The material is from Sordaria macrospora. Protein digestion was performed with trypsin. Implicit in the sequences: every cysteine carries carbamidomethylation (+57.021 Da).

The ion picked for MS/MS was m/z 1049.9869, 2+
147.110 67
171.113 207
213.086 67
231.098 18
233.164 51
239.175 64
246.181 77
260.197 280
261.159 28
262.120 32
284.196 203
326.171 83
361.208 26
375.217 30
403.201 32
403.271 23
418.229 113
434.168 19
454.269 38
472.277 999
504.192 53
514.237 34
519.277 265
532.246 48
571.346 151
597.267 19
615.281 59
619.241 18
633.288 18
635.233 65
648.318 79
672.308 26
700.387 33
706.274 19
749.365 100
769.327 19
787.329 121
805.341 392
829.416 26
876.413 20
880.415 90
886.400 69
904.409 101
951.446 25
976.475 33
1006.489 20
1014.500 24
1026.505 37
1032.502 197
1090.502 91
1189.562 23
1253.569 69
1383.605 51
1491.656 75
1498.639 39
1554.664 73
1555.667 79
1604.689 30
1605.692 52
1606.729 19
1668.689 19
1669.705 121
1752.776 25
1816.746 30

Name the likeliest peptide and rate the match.
VALFNGDEYNM(+15.99)EEVPDLK
Estimated confidence: 99%
Close rivals: none in contention

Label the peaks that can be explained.
y2	260.197
y4	472.277
y5	571.346
y6	700.387
y9	1090.502
y10	1253.569
y13	1554.664
y14	1668.689
b2	171.113
b3	284.196
y4-H2O	454.269
y9-CH4SO	1026.505
y13-NH3++	769.327
internal PD	213.086
internal LF-CO	233.164
internal LF	261.159
internal FN	262.120
internal EVP	326.171
internal FNGD	434.168
y13 isotope	1555.667

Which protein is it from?
tyrosinase (SMACR_01459, A0A8S8ZTB1), residues 685 to 702.

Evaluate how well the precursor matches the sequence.
The expected m/z is 1049.9855, making the error +1.3 ppm.

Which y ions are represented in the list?
y2, y4, y5, y6, y9, y10, y13 and y14.